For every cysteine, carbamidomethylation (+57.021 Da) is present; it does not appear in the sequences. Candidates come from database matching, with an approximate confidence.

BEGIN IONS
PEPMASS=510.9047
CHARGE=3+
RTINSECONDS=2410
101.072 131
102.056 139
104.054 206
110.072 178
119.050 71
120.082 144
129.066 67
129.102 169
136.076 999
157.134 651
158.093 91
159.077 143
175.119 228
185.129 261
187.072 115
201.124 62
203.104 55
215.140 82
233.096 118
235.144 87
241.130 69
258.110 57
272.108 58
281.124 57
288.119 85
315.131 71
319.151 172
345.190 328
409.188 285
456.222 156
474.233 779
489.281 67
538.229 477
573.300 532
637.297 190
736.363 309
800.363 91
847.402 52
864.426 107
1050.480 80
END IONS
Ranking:
1) ALMTGEQYVESM[Oxidation]R (secure)
PTMs: oxidation on M12
Monoisotopic mass: 1529.6854 Da
Share of listed intensity explained: 83%
Protein match: 4-hydroxybutyryl-CoA dehydratase/vinylacetyl-CoA-Delta-isomerase (HMPREF9195_01869, A0AA87NQI7)
Location: 2-14
Measured neutral mass: 1529.692 Da
What each peak is: [(101.072, "Q immonium"), (102.056, "E immonium"), (104.054, "M immonium"), (136.076, "Y immonium"), (157.134, "a(2)"), (158.093, "y(1)-17"), (159.077, "internal TG"), (175.119, "y(1)"), (185.129, "b(2)"), (187.072, "internal GE"), (233.096, "internal MT"), (258.110, "internal EQ"), (288.119, "internal TGE"), (315.131, "internal GEQ"), (319.151, "y(5)^2+"), (345.190, "y(3)-64"), (409.188, "y(3)"), (474.233, "y(4)-64"), (538.229, "y(4)"), (573.300, "y(5)-64"), (637.297, "y(5)"), (736.363, "y(6)-64"), (800.363, "y(6)"), (864.426, "y(7)-64"), (1050.480, "y(9)-64")]

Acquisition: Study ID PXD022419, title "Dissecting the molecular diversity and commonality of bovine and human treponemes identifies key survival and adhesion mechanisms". The digesting enzyme was trypsin. Instrument for these spectra: Q Exactive.